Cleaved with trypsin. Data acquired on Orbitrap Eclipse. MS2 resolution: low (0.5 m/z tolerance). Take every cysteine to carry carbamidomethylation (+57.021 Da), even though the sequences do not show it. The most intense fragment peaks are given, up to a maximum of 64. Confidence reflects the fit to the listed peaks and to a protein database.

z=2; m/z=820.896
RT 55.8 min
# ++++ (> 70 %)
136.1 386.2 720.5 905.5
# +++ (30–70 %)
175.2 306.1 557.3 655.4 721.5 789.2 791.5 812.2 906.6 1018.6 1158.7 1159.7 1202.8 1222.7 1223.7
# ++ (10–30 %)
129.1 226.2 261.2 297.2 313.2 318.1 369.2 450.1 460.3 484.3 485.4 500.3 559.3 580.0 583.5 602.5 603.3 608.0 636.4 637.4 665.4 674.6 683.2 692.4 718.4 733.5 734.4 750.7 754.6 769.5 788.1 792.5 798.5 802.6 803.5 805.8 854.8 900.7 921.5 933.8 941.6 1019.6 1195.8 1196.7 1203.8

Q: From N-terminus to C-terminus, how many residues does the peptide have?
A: 16 amino acid residues.

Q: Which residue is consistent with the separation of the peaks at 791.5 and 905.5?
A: Measured gap 114.0 versus residue mass 114.0: a match to asparagine (N).

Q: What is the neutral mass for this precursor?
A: By the relation M = (m/z − 1.00728) × 2, M is 1639.777 Da.

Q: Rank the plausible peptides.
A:
- AAYLGM(ox)LNAYGNPGGR (almost certain)

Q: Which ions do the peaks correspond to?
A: imm(Y) at 136.1, y1 at 175.2, b3 at 306.1, y4-NH3 at 369.2, y4 at 386.2, y5 at 500.3, y6 at 557.3, y11²⁺ at 583.5, b7-H2O at 718.4, y7 at 720.5, y7+i at 721.5, y8 at 791.5, y8+i at 792.5, parent-H2O²⁺ at 812.2, y9 at 905.5, y9+i at 906.6, b9 at 921.5, y10 at 1018.6, y10+i at 1019.6, y12 at 1222.7, y12+i at 1223.7

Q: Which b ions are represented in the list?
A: b3 and b9.